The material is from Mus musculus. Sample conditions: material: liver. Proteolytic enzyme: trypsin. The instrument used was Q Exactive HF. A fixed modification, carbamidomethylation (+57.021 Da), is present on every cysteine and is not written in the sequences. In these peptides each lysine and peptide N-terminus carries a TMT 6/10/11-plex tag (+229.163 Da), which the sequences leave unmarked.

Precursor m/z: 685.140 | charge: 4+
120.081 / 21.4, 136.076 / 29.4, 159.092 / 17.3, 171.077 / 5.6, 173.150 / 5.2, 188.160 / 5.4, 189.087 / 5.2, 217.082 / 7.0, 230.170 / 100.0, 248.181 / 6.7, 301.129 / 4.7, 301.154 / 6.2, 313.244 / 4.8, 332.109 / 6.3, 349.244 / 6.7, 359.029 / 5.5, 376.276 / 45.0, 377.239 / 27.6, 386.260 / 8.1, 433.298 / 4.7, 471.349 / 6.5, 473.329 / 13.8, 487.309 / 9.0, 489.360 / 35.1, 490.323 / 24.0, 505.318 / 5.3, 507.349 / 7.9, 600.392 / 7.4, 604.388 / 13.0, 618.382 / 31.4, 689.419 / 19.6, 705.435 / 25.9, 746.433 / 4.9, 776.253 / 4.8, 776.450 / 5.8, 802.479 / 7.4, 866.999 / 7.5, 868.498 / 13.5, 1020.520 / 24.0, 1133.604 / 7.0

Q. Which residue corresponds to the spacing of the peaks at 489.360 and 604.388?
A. The spacing of 115.028 matches aspartate (D), whose residue mass is 115.027.

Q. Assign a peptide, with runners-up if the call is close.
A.
- FLQASEDLLKEHYTDLK (very strong)

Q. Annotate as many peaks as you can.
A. {"immonium F": 120.08, "immonium Y": 136.08, "int SE-CO": 189.09, "int SE": 217.08, "whole tag": 230.17, "int HY": 301.13, "int SED": 332.11, "a1": 349.24, "y1": 376.28, "b1": 377.24, "y2-H2O": 471.35, "int KE": 487.31, "y2": 489.36, "b2": 490.32, "int LKE": 600.39, "y3": 604.39, "b3": 618.38, "b4": 689.42, "y4": 705.44, "y8²⁺": 746.43, "b5": 776.45, "b10²⁺": 802.48, "b11²⁺": 867.00, "y5": 868.50, "b7": 1020.52, "b8": 1133.60}

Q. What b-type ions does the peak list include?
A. b1, b2, b3, b4, b5, b7, b8, b10 and b11.